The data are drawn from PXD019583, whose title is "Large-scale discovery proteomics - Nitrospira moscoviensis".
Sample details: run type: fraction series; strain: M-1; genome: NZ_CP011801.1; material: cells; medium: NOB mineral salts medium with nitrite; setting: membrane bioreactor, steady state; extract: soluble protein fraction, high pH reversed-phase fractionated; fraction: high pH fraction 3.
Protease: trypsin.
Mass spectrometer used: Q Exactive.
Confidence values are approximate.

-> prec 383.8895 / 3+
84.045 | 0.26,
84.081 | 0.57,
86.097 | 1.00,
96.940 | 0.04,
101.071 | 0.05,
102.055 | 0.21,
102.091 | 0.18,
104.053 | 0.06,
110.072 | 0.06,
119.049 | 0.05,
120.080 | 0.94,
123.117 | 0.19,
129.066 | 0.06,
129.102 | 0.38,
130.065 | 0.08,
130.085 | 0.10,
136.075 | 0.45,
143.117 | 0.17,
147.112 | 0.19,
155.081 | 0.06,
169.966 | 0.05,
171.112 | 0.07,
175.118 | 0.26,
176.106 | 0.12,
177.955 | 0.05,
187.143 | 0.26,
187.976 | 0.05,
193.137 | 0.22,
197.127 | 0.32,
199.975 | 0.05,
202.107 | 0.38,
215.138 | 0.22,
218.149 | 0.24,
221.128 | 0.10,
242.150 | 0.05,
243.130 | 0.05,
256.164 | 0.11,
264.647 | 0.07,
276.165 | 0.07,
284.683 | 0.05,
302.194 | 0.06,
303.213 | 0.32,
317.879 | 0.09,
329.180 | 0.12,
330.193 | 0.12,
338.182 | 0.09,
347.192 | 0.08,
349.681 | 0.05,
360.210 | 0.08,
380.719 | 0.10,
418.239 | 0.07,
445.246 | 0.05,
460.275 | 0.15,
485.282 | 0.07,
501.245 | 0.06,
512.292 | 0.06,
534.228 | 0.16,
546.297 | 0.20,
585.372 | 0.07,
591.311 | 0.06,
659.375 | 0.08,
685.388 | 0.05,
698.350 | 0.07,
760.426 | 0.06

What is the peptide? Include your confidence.
KLGYEVLEAK [0.90]

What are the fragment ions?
{"imm. E-H2O": 84.045, "imm. K-NH3": 84.081, "imm. L/I": 86.097, "imm. E": 102.055, "y1-H2O": 129.102, "y1-NH3": 130.085, "imm. Y": 136.075, "y1": 147.112, "y2": 218.149, "y3-H2O": 329.180, "y3": 347.192, "b4-NH3": 445.246, "y4": 460.275, "b5": 591.311}
Probably mixed in: ELFTLQDKR (3+), giving y1 175.118, y2 303.213, y3 418.239, y4 546.297, y5 659.375, y6 760.426